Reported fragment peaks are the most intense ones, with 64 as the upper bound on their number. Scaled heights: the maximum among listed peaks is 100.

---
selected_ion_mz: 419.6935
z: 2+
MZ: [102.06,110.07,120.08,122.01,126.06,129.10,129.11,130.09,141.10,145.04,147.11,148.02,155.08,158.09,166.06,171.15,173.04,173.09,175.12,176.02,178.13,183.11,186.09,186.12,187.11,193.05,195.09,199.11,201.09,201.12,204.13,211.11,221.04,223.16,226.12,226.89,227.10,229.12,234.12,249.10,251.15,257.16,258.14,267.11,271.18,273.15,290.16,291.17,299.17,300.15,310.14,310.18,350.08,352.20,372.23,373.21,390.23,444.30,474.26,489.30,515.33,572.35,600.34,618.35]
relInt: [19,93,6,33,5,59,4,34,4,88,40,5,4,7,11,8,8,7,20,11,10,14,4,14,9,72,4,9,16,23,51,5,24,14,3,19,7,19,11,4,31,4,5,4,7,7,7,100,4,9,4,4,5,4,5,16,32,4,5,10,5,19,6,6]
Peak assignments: y3 (291.17); a2 (193.05); y1-H2O (129.10); y2 (204.13); y1 (147.11); y1-NH3 (130.09); a1 (122.01); y4 (390.23); b2 (221.04); int EV-CO (201.12); Imm-E (102.06); int EV (229.12); int AE (201.09); y4-NH3 (373.21); y2-H2O (186.12); y5 (489.30); y2-NH3 (187.11); int AEV (300.15); int AE-CO (173.09); y3-H2O (273.15); y6-H2O (600.34); y6 (618.35); int EV-H2O (211.11); b3 (350.08); y4-H2O (372.23)
Putative IDs:
1. C(+45.99)AEVVSGK (0.99)
Modifications: methylthio (MMTS) blocking on C1 | Elemental formula: C33H59N9O12S2 | Calculated monoisotopic mass: 837.3725 Da | Mass error: -0.0 ppm | Share of listed intensity explained: 57% | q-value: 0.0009 | Taxon: Homo sapiens | Stretches of unproven order: C1-A2

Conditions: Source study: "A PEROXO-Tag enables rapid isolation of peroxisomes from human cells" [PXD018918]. Material from Homo sapiens was analysed. The study introduces a peroxisome-targeted 3XHA epitope tag (PEROXO-Tag) and an anti-HA immunoprecipitation workflow for rapid isolation of peroxisomes from HEK293T cells, characterised by proteomics. Digest: trypsin. Measurements were performed with Q Exactive HF-X as the instrument.